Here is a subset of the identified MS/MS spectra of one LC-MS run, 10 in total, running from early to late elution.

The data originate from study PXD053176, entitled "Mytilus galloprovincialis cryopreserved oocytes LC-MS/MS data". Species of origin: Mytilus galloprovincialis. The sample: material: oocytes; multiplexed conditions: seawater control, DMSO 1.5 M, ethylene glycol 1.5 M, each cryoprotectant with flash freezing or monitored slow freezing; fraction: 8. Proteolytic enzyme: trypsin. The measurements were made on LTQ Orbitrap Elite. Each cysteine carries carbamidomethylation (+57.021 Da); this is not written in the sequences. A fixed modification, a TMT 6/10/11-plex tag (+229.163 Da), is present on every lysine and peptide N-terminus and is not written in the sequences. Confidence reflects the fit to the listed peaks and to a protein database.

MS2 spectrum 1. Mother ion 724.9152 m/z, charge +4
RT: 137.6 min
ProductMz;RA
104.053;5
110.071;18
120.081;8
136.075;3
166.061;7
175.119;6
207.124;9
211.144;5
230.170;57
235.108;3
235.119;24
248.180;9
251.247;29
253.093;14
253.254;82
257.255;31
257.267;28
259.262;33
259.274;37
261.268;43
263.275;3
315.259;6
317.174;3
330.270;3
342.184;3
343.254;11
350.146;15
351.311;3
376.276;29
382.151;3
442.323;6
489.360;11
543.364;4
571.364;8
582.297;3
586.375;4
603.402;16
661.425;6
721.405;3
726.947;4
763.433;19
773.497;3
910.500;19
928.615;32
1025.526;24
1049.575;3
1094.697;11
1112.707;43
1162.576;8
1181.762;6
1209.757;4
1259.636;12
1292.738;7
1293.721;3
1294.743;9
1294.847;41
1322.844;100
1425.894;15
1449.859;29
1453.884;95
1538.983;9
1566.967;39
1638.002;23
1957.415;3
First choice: LVEKPSPLMLAPHDFCNIK - 99%
Peak identities: 1322.844 (b8); 1453.884 (b9); 230.170 (tag ion); 1112.707 (b6); 1294.847 (a8); 1566.967 (b10); 928.615 (b4); 376.276 (y1); 235.119 (int(PH)); 1025.526 (y6); 1638.002 (b11); 763.433 (y4); 910.500 (y5); 110.071 (imm. H); 603.402 (y3); 1425.894 (a9); 350.146 (int(PHD)); 253.093 (int(HD)); 1259.636 (y8); 489.360 (y2); 343.254 (b1); 1094.697 (b6-H2O); 207.124 (int(PH-CO)); 1538.983 (a10); 571.364 (b3); 1162.576 (y7); 120.081 (imm. F); 315.259 (a1); 442.323 (b2); 1181.762 (a7); 211.144 (int(PL)); 104.053 (imm. M); 1209.757 (b7); 586.375 (y3-NH3); 342.184 (int(PLM))

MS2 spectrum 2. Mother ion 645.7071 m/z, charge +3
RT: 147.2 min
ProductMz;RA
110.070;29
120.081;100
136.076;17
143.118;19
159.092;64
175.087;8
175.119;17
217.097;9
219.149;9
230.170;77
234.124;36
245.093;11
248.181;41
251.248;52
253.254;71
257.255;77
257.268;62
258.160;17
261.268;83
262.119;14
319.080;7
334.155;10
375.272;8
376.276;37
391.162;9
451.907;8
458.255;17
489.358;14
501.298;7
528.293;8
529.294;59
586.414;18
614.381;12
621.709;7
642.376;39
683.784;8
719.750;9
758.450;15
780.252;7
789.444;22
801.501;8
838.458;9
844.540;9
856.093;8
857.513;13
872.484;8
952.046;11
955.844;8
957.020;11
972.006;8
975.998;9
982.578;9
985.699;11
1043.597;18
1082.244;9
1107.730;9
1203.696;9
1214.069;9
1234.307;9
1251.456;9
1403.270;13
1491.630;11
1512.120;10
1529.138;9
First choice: GGNAIFTFPNTPIK - 95%
Peak identities: 120.081 (imm. F); 230.170 (tag ion); 529.294 (b4); 642.376 (b5); 376.276 (y1); 789.444 (b6); 586.414 (y3); 458.255 (b3); 489.358 (y2); 614.381 (a5); 801.501 (y5); 872.484 (b7-H2O); 501.298 (a4)

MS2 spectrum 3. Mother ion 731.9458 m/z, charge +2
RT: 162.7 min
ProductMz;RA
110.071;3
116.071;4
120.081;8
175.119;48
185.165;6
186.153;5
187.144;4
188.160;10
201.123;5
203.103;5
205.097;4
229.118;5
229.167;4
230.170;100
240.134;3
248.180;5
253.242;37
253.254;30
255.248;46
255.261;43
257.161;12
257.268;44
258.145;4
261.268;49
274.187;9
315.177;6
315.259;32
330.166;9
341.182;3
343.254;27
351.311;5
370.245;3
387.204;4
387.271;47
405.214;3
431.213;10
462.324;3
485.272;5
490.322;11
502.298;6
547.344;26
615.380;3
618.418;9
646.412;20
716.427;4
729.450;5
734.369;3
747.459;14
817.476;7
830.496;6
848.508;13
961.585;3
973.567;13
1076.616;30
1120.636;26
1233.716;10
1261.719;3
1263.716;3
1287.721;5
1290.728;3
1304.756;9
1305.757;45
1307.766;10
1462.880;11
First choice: LFGVTTLDIVR - 99%
Peak identities: 230.170 (tag ion); 175.119 (y1); 387.271 (y3); 315.259 (a1); 1076.616 (b8); 343.254 (b1); 1120.636 (y10); 547.344 (b3); 646.412 (b4); 747.459 (b5); 973.567 (y9); 848.508 (b6); 257.161 (y2-NH3); 1462.880 (prec); 490.322 (b2); 431.213 (int(TTLD)); 274.187 (y2); 618.418 (a4); 330.166 (int(TLD)); 120.081 (imm. F); 817.476 (y7); 830.496 (b6-H2O); 502.298 (y4); 203.103 (int(TT)); 229.118 (int(LD)); 729.450 (b5-H2O); 201.123 (int(VT)); 485.272 (y4-NH3); 716.427 (y6); 205.097 (int(FG)); 258.145 (int(GVT)); 615.380 (y5); 405.214 (int(FGVT)); 370.245 (y3-NH3); 462.324 (a2); 961.585 (b7); 240.134 (int(GVT-H2O))

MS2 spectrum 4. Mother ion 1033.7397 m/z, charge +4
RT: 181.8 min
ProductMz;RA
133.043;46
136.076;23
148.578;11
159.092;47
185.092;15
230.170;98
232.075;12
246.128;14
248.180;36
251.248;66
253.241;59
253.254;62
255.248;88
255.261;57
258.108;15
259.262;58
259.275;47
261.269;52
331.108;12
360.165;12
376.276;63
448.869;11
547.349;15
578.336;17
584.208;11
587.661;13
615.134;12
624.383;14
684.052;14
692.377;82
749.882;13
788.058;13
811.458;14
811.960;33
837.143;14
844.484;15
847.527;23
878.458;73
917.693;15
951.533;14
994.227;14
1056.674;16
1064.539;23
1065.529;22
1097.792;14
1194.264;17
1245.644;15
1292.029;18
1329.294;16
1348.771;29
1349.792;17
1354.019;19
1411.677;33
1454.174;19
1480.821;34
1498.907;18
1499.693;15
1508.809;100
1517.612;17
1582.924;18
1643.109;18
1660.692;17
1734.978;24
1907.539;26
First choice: AKLDGLYECILCACCSTSCPSYWWNSDK - 90%
Peak identities: 1508.809 (b9); 230.170 (tag ion); 692.377 (y4); 878.458 (y5); 376.276 (y1); 159.092 (imm. W); 133.043 (imm. C(cam)); 1480.821 (a9); 1411.677 (y9); 1348.771 (b8); 1734.978 (b11); 1064.539 (y6); 136.076 (imm. Y); 578.336 (y3); 1056.674 (b6); 811.458 (b10^2+)

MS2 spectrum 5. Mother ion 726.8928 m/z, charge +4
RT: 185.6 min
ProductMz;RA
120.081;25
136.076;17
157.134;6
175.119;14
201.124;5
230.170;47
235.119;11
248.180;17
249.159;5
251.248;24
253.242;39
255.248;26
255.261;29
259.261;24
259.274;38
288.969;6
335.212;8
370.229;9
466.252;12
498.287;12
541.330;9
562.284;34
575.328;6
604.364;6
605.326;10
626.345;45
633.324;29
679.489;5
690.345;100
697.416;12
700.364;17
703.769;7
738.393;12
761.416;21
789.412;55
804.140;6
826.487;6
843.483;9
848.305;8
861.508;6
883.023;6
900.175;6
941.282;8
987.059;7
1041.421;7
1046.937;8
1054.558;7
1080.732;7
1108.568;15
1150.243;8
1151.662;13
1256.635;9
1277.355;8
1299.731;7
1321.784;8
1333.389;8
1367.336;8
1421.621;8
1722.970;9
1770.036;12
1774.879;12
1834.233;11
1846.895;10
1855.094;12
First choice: GM[Oxidation]AGAGVLAGFDKFQELYITWR - 90%
Peak identities: 690.345 (b6); 789.412 (b7); 230.170 (tag ion); 626.345 (b6-CH4SO); 562.284 (b4); 633.324 (b5); 120.081 (imm. F); 761.416 (a7); 136.076 (imm. Y); 1108.568 (y8); 175.119 (y1); 498.287 (b4-CH4SO); 738.393 (y5); 605.326 (a5); 370.229 (b2-CH4SO); 575.328 (y4)

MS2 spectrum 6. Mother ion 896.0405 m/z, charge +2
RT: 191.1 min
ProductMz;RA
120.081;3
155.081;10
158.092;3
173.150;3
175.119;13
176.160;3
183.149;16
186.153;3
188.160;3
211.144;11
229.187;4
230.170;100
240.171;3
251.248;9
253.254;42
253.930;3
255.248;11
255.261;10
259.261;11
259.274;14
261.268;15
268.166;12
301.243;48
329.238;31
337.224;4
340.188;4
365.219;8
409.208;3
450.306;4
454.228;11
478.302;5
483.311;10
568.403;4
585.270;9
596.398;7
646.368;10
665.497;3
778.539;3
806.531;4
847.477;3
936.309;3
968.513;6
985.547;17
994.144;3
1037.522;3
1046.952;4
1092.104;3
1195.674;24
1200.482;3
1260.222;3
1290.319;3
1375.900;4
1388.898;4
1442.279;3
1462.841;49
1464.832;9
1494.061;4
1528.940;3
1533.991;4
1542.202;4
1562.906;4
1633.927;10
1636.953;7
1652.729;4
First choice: VPGLPIPIENMILR - 90%
Peak identities: 230.170 (tag ion); 1462.841 (y13); 301.243 (a1); 329.238 (b1); 1195.674 (y10); 985.547 (y8); 175.119 (y1); 268.166 (int(PGL)); 454.228 (int(PIEN)); 646.368 (y5); 483.311 (b3); 585.270 (int(PIENM)); 365.219 (int(PGLP)); 596.398 (b4); 968.513 (y8-NH3); 478.302 (int(PGLPI)); 340.188 (int(PIE)); 568.403 (a4); 806.531 (b6); 158.092 (y1-NH3); 778.539 (a6)

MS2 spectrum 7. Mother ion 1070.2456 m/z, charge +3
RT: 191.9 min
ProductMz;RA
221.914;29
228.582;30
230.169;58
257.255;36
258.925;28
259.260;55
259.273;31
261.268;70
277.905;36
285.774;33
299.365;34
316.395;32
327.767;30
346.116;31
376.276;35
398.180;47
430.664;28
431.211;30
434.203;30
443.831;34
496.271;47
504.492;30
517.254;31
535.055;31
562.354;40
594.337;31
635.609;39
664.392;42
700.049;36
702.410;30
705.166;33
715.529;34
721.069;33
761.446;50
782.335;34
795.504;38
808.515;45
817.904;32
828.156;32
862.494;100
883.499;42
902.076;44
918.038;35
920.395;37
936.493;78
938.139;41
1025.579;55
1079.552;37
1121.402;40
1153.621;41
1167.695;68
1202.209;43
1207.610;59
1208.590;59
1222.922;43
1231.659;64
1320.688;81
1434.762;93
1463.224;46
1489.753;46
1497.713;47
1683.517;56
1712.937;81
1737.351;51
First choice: HEPVGICGQIIPWNFPLLM[Oxidation]QAWK - 90%
Peak identities: 862.494 (b6); 1320.688 (b10); 1207.610 (b9); 230.169 (tag ion); 761.446 (y4); 496.271 (b2); 562.354 (y2); 1079.552 (b8); 376.276 (y1)

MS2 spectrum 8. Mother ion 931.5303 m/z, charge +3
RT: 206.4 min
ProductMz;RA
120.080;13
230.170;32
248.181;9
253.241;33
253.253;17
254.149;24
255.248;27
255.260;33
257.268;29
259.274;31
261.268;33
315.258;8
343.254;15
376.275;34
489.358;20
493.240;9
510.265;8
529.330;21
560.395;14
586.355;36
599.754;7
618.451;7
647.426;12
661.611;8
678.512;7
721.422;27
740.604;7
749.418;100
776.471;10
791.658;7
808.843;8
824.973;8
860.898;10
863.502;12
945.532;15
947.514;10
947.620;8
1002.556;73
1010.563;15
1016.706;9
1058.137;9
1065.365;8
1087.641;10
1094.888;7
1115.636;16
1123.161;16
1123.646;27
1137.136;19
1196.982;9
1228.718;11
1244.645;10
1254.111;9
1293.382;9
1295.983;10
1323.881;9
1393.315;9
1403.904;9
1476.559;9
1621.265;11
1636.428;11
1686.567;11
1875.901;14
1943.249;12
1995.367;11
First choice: LWGYPVGILGNNGVLFSESALK - 99%
Peak identities: 749.418 (b4); 1002.556 (b7); 586.355 (b3); 376.275 (y1); 230.170 (tag ion); 1123.646 (y8); 721.422 (a4); 254.149 (int(PVG)); 529.330 (b2); 489.358 (y2); 1115.636 (b8); 1010.563 (y7); 343.254 (b1); 945.532 (b6); 560.395 (y3); 120.080 (imm. F); 647.426 (y4); 863.502 (y6); 1228.718 (b9); 1087.641 (a8); 776.471 (y5); 315.258 (a1)

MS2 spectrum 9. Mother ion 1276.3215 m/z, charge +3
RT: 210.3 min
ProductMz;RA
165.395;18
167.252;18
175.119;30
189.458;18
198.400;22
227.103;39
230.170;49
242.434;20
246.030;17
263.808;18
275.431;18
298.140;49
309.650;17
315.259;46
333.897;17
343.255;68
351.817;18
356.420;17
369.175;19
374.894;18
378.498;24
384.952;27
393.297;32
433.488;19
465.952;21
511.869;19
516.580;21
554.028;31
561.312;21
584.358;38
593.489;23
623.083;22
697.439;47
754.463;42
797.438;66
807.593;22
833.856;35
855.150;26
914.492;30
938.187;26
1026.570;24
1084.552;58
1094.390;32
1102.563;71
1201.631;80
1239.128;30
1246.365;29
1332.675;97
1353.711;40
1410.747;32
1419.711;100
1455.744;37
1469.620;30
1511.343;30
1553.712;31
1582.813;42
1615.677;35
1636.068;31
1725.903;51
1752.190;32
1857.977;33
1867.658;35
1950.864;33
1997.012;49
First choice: LPSGLGCSTVMSPEAAALMAAQTLSLNEHVIWSR - 90%
Peak identities: 1419.711 (b12); 1332.675 (b11); 1201.631 (b10); 1102.563 (b9); 343.255 (b1); 797.438 (y6); 1084.552 (b9-H2O); 298.140 (int(PEA)); 230.170 (tag ion); 697.439 (b5); 315.259 (a1); 754.463 (b6); 1582.813 (y13); 1353.711 (y11); 227.103 (int(PE)); 584.358 (b4); 914.492 (b7); 1239.128 (y23-H2O^2+); 175.119 (y1); 561.312 (y4); 369.175 (int(PEAA))

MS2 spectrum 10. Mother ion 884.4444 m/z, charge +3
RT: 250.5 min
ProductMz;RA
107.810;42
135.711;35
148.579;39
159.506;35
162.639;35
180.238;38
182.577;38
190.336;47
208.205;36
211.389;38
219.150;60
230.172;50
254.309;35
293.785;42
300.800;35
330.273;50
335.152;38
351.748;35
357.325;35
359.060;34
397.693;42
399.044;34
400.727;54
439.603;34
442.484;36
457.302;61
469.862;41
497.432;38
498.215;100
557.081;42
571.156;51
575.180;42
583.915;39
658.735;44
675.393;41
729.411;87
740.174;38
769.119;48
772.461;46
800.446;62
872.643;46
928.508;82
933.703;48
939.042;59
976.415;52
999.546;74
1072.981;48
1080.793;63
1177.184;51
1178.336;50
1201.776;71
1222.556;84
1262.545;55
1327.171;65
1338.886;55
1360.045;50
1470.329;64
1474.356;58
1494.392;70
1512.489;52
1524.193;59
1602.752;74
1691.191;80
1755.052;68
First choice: NIASGGAAGAMSLVFVYSLDYCR - 90%
Peak identities: 498.215 (y3); 729.411 (b6); 1222.556 (y9); 928.508 (b9); 999.546 (b10); 800.446 (b7); 457.302 (b2); 976.415 (y7); 230.172 (tag ion); 335.152 (y2)